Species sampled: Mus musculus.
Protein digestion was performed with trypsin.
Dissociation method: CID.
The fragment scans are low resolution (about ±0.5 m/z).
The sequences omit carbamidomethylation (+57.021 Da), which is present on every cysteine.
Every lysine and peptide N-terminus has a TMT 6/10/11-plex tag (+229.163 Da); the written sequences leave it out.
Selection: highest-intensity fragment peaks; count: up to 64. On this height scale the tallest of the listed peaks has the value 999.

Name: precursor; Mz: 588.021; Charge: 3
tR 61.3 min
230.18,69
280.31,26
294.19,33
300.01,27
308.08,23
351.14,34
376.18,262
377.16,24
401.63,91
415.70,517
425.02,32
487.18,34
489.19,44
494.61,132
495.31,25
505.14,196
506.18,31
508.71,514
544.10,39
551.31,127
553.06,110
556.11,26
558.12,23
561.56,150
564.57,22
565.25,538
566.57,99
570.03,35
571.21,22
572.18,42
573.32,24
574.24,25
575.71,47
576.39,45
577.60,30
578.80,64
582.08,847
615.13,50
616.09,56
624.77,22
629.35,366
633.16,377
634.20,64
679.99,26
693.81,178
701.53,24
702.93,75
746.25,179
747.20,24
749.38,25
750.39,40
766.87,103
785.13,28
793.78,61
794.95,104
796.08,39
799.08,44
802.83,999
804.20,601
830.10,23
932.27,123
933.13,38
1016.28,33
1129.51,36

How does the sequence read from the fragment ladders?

The precursor's neutral mass is 1761.041 Da, given m/z 588.021 and charge 3+.

The y ladder begins at 19.018 (water plus a proton) and is read from the C-terminus:
y1 376.18: +357.16 = K(+229.16)
y2 505.14: +128.96 = E
y3 633.16: +128.02 = Q
y4 746.25: +113.09 = L/I
y5 932.27: +186.02 = W
Last y -> MH+ (whole peptide): 829.78 = a gap, not read here

From these steps alone: (829.78 Da)WLQEK. Each L may be isoleucine.

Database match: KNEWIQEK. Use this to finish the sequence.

829.78 Da is (+229.16)-K(+229.16)NE, whose residues add up to 829.506.
Whole peptide: calculated 1761.039 Da, measured 1761.041.

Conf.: 99%
Ion assignments: {"376.18": "y1", "505.14": "y2", "633.16": "y3", "746.25": "y4", "932.27": "y5", "351.14": "b2^2", "415.70": "b3^2", "508.71": "b4^2", "1129.51": "b5", "565.25": "b5^2", "629.35": "b6^2", "693.81": "b7^2", "487.18": "y2-H2O", "582.08": "precursor-H2O^3", "377.16": "y1 iso1", "506.18": "y2 iso1", "634.20": "y3 iso1", "747.20": "y4 iso1", "933.13": "y5 iso1"}